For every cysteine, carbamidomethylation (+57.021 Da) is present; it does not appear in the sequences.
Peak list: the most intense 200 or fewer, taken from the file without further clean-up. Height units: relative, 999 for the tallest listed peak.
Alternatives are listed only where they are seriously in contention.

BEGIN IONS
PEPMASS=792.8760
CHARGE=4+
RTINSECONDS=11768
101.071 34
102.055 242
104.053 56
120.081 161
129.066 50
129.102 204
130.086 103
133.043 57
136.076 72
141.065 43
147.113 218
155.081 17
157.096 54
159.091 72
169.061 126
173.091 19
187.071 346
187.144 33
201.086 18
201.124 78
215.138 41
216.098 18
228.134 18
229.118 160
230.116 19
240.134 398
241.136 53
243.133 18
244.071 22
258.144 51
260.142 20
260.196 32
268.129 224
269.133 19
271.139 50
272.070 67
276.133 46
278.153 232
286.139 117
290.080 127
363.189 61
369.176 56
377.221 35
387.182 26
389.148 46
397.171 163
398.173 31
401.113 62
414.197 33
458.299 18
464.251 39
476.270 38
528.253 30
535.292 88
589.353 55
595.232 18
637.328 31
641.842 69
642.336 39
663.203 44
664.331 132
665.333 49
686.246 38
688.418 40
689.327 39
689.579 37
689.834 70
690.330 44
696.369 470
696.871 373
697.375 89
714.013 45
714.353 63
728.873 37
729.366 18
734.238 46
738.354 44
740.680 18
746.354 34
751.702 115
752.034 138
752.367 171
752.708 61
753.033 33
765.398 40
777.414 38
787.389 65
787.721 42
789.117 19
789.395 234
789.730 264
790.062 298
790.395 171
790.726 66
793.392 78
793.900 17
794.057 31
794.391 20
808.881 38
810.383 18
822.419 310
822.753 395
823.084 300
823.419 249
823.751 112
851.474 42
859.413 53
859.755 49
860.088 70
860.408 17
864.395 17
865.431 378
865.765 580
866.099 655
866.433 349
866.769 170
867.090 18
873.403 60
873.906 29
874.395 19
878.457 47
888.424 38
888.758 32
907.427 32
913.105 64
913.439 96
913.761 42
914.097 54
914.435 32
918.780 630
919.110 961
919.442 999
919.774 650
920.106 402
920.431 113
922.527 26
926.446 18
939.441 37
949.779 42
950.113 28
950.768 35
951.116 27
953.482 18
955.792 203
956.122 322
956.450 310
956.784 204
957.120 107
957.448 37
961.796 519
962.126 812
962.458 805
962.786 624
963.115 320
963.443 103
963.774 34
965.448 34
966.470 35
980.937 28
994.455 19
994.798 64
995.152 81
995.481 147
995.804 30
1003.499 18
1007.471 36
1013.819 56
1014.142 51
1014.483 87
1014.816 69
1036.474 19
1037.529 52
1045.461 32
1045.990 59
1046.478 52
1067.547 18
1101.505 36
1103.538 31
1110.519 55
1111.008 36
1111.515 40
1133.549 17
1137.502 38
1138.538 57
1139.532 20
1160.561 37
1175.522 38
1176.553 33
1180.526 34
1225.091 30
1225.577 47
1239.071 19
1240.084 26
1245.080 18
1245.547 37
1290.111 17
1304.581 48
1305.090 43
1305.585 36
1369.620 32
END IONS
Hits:
#1 EGVECEVINMRTIRPMDMETIEASVMK (0.99)
Mods: only the fixed ones
Mass error: -1.4 ppm
Matched intensity: 63%
Bond coverage: 18 of 26
Protein match: Pyruvate dehydrogenase E1 component subunit beta, mitochondrial (PDHB, P11177)
Protein's organism: Homo sapiens
Residues whose order the peaks leave open: N9-R11, T12-D17, M18-E19
Peak annotations:
| m/z | ion |
|---|---|
| 102.055 | a(1) |
| 104.053 | imm. M |
| 129.102 | y(1)-H2O |
| 130.086 | y(1)-NH3 |
| 133.043 | imm. C(cam) |
| 147.113 | y(1) |
| 157.096 | int GV |
| 169.061 | b(2)-H2O |
| 173.091 | int EA-CO |
| 187.071 | b(2) |
| 187.144 | int TI-CO |
| 201.086 | int EA |
| 201.124 | int VE-CO |
| 215.138 | int TI |
| 228.134 | int IN |
| 229.118 | int VE |
| 243.133 | int IE |
| 258.144 | a(3) |
| 260.142 | y(2)-H2O |
| 268.129 | b(3)-H2O |
| 269.133 | b(3)-H2O M+1 |
| 272.070 | int EC-H2O |
| 278.153 | y(2) |
| 286.139 | b(3) |
| 290.080 | int EC |
| 377.221 | y(3) |
| 389.148 | int VEC |
| 397.171 | b(4)-H2O |
| 398.173 | b(4)-H2O M+1 |
| 464.251 | y(4) |
| 535.292 | y(5) |
| 664.331 | y(6) |
| 665.333 | y(6) M+1 |
| 686.246 | b(6)-H2O |
| 751.702 | y(19) 3+ |
| 752.034 | y(19) 3+ M+1 |
| 752.367 | y(19) 3+ M+2 |
| 752.708 | y(19) 3+ M+3 |
| 777.414 | y(7) |
| 789.395 | y(20) 3+ |
| 789.730 | y(20) 3+ M+1 |
| 790.062 | y(20) 3+ M+2 |
| 790.395 | y(20) 3+ M+3 |
| 810.383 | y(14)-H2O 2+ |
| 822.419 | y(21) 3+ |
| 822.753 | y(21) 3+ M+1 |
| 823.084 | y(21) 3+ M+2 |
| 823.419 | y(21) 3+ M+3 |
| 865.431 | y(22) 3+ |
| 865.765 | y(22) 3+ M+1 |
| 866.099 | y(22) 3+ M+2 |
| 866.433 | y(22) 3+ M+3 |
| 878.457 | y(8) |
| 918.780 | y(23) 3+ |
| 919.110 | y(23) 3+ M+1 |
| 919.442 | y(23) 3+ M+2 |
| 919.774 | y(23) 3+ M+3 |
| 926.446 | y(16) 2+ |
| 961.796 | y(24) 3+ |
| 962.126 | y(24) 3+ M+1 |
| 962.458 | y(24) 3+ M+2 |
| 962.786 | y(24) 3+ M+3 |
| 994.798 | y(25) 3+ |
| 1007.471 | b(17)-NH3 2+ |
| 1013.819 | y(26) 3+ |
| 1137.502 | b(19)-NH3 2+ |
| 1138.538 | y(10) |
| 1139.532 | y(10) M+1 |

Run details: The specimen is from Homo sapiens. Sample details: material: colorectal tissue, microdissected cells (FFPE); clinical group: adenoma. For digestion, trypsin was used. How were the ions fragmented? By HCD.